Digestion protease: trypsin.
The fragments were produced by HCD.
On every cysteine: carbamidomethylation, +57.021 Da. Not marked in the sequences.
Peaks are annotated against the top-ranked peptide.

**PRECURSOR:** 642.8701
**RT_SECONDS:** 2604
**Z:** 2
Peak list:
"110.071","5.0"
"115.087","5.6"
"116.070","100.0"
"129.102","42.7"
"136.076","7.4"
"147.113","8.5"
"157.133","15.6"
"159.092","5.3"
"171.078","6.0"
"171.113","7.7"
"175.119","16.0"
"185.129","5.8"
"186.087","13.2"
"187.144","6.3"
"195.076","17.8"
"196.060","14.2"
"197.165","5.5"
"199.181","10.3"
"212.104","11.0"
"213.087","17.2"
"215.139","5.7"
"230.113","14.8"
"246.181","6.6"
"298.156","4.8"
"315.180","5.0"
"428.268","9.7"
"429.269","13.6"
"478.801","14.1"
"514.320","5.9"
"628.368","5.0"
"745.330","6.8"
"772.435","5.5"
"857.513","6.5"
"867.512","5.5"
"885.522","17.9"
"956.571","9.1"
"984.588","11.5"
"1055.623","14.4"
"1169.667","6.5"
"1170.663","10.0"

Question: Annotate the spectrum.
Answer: {"y1 +P": 116.070, "y2 +N": 230.113, "b2 +KW": 315.180, "b3 +I": 428.268, "b6 +KDT": 772.435, "b7 +I": 885.522, "b8 +V": 984.588, "b9 +A": 1055.623, "b10 +N": 1169.667, "y2-H2O": 212.104, "y2-NH3": 213.087, "b2-NH3": 298.156, "b7-H2O": 867.512, "int(VA)": 171.113, "int(AN)": 186.087, "int(TI-CO)": 187.144, "int(TI)": 215.139, "imm W": 159.092}

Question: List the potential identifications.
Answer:
#1 KWIKDTIVANP, 0.99